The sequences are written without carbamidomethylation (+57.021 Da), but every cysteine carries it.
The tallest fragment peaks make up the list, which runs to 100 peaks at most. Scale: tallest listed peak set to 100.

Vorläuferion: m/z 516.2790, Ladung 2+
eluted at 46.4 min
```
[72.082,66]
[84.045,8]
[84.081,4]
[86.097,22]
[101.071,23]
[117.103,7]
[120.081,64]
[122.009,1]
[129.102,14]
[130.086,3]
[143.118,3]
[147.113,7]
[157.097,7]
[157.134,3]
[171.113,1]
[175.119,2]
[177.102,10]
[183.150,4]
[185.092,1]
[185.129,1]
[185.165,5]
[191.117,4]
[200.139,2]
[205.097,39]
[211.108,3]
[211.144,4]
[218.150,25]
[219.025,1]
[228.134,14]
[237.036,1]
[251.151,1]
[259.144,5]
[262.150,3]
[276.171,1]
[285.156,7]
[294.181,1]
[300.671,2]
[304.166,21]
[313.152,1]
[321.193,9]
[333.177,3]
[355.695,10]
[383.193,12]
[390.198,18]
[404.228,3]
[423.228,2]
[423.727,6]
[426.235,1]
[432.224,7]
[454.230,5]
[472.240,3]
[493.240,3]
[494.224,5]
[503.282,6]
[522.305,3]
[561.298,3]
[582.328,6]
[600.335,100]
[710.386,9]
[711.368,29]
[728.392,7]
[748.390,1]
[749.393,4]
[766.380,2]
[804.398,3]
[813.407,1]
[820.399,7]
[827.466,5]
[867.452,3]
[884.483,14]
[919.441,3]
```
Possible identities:
1) FGVQPIGDAK (confident, 99%)
Elemental formula: C47H74N12O14
Theoretical neutral mass: 1030.5447 Da
Precursor error: -1.3 ppm
Bond coverage: 9 of 9
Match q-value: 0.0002
Protein match: Hydroxylamine reductase (hcp, A0ABX6ELZ8)
Location: 534-543
Residues whose order the peaks leave open: none
Identified fragments: 72.08 immonium V, 84.05 immonium Q-NH3, 84.08 immonium K-NH3, 86.10 immonium L/I, 101.07 immonium Q, 120.08 immonium F, 129.10 y1-H2O, 130.09 y1-NH3, 143.12 int IG-CO, 147.11 y1, 157.10 int GV, 171.11 int IG, 177.10 a2, 183.15 int PI-CO, 200.14 y2-H2O, 205.10 b2, 211.14 int PI, 218.15 y2, 228.13 int VQ, 276.17 a3, 285.16 int GVQ, 300.67 y6++, 304.17 b3, 333.18 y3, 355.70 y7-H2O++, 383.19 int PIGD, 390.20 y4, 404.23 a4, 432.22 b4, 454.23 int PIGDA, 503.28 y5, 582.33 y6-H2O, 600.34 y6, 710.39 y7-H2O, 711.37 y7-NH3, 728.39 y7, 827.47 y8, 884.48 y9

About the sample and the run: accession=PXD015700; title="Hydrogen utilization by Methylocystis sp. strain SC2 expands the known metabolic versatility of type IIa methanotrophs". Species of origin: Methylocystis hydrogenophila. Conditions of this sample: strain: SC2; material: cells. Proteins were subjected to digestion with trypsin. Instrument = Q Exactive.